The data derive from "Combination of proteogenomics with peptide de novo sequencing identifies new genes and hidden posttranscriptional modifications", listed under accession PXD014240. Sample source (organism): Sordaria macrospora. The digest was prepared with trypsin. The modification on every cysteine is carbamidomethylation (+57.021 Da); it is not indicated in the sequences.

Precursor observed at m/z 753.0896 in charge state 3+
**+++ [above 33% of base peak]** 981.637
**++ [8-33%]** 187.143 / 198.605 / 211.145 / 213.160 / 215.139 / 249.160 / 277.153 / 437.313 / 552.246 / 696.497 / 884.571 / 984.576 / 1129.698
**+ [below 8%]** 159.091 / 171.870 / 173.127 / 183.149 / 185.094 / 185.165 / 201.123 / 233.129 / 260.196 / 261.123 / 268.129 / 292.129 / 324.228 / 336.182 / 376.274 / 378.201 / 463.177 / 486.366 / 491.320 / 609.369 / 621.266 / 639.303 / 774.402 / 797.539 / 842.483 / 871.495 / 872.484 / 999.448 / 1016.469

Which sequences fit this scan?
YLTPYYQSLFPSTPILLIK - 0.99

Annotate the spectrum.
173.127 [SL-CO internal]; 183.149 [PI-CO internal]; 187.143 [y3^2]; 201.123 [SL internal]; 211.145 [PI internal]; 215.139 [LT internal]; 233.129 [PY-CO internal]; 249.160 [a2]; 260.196 [y2]; 261.123 [PY internal]; 277.153 [b2]; 292.129 [YQ internal]; 324.228 [PIL internal]; 378.201 [b3]; 437.313 [PILL internal]; 486.366 [y4]; 491.320 [y9^2]; 552.246 [PYYQ internal]; 696.497 [y6]; 797.539 [y7]; 884.571 [y8]; 981.637 [y9]; 999.448 [b8-NH3]; 1016.469 [b8]